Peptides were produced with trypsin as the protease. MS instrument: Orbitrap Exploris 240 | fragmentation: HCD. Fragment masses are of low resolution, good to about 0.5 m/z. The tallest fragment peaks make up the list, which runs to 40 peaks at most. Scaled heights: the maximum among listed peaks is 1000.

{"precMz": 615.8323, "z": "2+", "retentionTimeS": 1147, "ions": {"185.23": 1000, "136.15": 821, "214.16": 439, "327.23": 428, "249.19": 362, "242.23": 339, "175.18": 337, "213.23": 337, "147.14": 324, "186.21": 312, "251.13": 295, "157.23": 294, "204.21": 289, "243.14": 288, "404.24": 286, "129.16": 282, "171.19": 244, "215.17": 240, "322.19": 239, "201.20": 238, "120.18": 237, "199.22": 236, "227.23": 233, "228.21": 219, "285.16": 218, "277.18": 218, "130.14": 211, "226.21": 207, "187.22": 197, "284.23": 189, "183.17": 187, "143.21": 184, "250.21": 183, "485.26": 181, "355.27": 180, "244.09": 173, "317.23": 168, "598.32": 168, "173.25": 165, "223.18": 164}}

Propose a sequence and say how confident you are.
- IVQEEDISIGK	90%

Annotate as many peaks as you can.
m/z 147.14: y1
m/z 204.21: y2
m/z 317.23: y3
m/z 404.24: y4
m/z 213.23: b2
m/z 129.16: y1-H2O
m/z 185.23: a2

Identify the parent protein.
Aspartate--tRNA ligase, cytoplasmic (LOC409945, A0A7M7R6A3), residues 47 to 57.

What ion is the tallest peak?
m/z 185.23 is due to a2, that is, the first 2 residues (IV), charge 1+, minus CO.